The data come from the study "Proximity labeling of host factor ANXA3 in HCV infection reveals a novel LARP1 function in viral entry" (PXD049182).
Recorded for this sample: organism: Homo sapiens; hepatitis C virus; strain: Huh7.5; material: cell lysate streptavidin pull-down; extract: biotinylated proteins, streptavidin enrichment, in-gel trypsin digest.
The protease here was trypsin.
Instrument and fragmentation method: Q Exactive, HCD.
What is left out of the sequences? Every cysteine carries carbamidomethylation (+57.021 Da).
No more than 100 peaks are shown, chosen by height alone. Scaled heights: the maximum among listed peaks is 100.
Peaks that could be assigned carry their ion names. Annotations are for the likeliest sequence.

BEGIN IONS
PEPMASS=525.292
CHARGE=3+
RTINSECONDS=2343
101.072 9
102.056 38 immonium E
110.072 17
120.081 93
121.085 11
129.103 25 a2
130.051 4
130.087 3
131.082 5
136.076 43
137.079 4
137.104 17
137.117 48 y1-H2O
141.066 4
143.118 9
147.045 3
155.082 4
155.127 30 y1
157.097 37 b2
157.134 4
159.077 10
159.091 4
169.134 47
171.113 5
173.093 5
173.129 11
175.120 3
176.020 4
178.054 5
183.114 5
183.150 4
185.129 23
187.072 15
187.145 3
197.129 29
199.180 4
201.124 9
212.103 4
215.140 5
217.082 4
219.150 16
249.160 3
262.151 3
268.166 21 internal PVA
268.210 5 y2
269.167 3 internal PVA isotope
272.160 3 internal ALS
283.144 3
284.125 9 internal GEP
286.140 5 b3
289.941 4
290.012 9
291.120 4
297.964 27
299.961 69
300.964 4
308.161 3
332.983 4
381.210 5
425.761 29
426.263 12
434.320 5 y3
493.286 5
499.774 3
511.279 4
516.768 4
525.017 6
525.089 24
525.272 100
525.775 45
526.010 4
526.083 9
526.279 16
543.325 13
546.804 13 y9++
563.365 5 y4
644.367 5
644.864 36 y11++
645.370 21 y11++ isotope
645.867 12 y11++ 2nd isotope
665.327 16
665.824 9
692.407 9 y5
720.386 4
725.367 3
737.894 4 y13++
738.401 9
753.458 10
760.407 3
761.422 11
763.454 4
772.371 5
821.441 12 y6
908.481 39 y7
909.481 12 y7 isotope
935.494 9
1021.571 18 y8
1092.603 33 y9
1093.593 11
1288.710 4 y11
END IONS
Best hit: VGEPVALSEEER[Label:13C(6)15N(4)]LK[Label:13C(6)15N(2)]
Match confidence: firm
Mods: a heavy SILAC label on R12 and a heavy SILAC label on K14
Elemental formula: C55[13C]12H114N12[15N]6O24
Monoisotopic mass: 1572.8478 Da
Explained intensity: 32%
Cleavages seen: 12 of 13
Protein match: Splicing factor 3B subunit 2 (SF3B2, Q13435)
Protein positions: 135-148
Neutral mass: 1572.854 Da
Stretches of unproven order: P4-V5